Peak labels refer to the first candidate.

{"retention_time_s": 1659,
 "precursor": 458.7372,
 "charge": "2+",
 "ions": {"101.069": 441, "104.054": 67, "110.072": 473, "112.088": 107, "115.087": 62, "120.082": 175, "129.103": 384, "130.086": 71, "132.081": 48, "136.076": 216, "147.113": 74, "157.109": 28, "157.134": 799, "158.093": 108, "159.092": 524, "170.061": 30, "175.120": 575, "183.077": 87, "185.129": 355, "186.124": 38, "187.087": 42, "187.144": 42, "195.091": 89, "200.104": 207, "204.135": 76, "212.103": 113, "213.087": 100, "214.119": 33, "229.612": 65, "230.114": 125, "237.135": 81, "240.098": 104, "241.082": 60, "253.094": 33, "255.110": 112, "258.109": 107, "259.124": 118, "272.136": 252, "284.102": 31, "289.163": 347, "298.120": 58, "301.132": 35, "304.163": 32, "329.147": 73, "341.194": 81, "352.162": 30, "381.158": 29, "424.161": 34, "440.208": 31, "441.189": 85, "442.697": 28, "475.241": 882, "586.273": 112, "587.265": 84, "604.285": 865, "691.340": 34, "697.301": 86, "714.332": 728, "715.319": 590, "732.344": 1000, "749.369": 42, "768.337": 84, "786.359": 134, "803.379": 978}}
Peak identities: y1 +R at 175.120; y2 +N at 289.163; y3 +W at 475.241; y4 +E at 604.285; y5 +Q at 732.344; y6 +A at 803.379; b2 +LA at 185.129; y1-H2O at 157.109; y1-NH3 at 158.093; y2-NH3 at 272.136; y4-H2O at 586.273; y5-H2O at 714.332; y5-NH3 at 715.319; y6-NH3 at 786.359; a2 at 157.134; AQ internal at 200.104; QE-CO internal at 230.114; QE-H2O internal at 240.098; QE internal at 258.109; WN internal at 301.132; AQE internal at 329.147; Imm-R-NH3 at 112.088; Imm-W at 159.092
Top hit: LAQEWNR (confidence 99%)
Mods: none; Formula: C40H61N13O12; Mass error: +3.9 ppm; Bonds covered: 6 of 6; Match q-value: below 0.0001; Neutral mass: 915.460 Da; Residues whose order the peaks leave open: none

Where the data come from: Experimental condition: material: cell pellet. Protease: trypsin. Spectra from Q Exactive.